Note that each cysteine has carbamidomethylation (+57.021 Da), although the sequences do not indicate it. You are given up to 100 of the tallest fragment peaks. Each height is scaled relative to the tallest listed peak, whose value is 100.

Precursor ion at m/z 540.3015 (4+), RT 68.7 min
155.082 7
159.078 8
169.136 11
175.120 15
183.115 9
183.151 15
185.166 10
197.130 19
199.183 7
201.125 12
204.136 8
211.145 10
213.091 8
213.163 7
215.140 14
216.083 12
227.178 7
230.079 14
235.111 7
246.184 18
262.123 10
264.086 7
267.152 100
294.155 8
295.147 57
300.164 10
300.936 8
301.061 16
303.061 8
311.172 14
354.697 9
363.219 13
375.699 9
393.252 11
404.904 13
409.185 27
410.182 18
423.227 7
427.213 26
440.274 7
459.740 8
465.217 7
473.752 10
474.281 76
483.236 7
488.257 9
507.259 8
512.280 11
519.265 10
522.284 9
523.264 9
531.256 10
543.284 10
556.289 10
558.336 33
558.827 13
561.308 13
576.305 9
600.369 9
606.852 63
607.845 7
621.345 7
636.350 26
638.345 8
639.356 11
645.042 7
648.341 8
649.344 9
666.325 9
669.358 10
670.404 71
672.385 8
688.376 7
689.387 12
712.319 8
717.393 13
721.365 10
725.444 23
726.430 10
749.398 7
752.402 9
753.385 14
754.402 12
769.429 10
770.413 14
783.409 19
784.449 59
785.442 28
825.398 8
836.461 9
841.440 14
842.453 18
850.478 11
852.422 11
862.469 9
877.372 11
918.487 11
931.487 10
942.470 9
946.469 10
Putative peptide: none found

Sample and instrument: The sample analysed here came from Homo sapiens. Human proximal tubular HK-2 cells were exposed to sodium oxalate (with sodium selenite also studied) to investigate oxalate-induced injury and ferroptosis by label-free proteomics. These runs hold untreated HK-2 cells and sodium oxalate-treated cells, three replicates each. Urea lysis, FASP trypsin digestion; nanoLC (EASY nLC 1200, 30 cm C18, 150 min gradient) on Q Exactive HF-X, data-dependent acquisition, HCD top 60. Sample conditions: strain: HK-2; material: cells. Proteolytic enzyme: trypsin. These are HCD spectra.